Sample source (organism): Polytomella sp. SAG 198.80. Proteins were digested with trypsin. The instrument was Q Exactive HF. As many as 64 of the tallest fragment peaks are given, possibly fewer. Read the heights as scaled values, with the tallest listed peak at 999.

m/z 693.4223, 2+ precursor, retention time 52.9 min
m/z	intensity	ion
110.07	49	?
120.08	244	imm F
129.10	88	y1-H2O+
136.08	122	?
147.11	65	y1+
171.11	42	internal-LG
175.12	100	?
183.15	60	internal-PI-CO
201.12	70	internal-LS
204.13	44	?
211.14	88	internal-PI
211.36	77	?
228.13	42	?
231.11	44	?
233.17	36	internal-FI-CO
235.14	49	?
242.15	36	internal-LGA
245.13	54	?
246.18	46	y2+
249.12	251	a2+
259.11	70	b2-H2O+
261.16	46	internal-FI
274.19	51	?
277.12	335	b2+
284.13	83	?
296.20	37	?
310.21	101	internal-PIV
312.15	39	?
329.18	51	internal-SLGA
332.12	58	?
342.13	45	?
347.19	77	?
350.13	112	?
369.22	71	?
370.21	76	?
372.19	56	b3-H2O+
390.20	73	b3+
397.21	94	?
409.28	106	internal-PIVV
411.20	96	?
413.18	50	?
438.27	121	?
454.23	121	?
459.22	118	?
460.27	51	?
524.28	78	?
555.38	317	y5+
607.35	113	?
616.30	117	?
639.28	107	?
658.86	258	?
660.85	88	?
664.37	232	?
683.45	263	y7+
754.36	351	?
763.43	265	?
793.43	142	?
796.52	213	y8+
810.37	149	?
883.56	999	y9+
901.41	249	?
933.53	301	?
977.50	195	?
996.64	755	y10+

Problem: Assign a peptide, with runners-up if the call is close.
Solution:
1) EFILSLGAPIVVK - very high
Looks chimeric with: IDPEGLVGFLAEK [z=2] - 347.19: y3+; 460.27: y4+; 664.37: y6+; 763.43: y7+